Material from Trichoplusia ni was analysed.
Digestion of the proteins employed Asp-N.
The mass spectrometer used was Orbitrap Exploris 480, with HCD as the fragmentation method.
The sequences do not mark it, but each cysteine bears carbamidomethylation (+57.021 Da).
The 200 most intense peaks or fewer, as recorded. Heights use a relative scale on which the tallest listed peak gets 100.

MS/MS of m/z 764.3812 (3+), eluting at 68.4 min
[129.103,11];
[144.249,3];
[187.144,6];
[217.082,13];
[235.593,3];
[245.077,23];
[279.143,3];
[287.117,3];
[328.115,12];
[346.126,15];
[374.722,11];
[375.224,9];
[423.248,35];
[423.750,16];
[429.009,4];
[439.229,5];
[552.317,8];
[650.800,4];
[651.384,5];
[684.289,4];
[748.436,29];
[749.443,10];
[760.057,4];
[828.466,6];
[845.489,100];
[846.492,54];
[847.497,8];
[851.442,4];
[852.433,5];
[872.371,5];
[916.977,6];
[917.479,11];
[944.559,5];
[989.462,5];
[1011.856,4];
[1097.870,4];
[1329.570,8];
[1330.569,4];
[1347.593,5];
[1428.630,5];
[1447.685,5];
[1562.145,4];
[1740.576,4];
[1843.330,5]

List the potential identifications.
{"DETLNQQECKTVPPVIRTY": "near certain"}

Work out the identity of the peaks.
217.082 a2, 245.077 b2, 328.115 b3-H2O, 346.126 b3, 374.722 y6^2, 375.224 y6^2 isotope, 423.248 y7^2, 423.750 y7^2 isotope, 439.229 y3, 552.317 y4, 651.384 y5, 684.289 b6-NH3, 748.436 y6, 749.443 y6 isotope, 828.466 y7-NH3, 845.489 y7, 846.492 y7 isotope, 847.497 y7 2nd isotope, 851.442 y14-NH3^2, 916.977 y15^2, 917.479 y15^2 isotope, 944.559 y8, 1329.570 b11-H2O, 1330.569 b11-H2O isotope, 1347.593 b11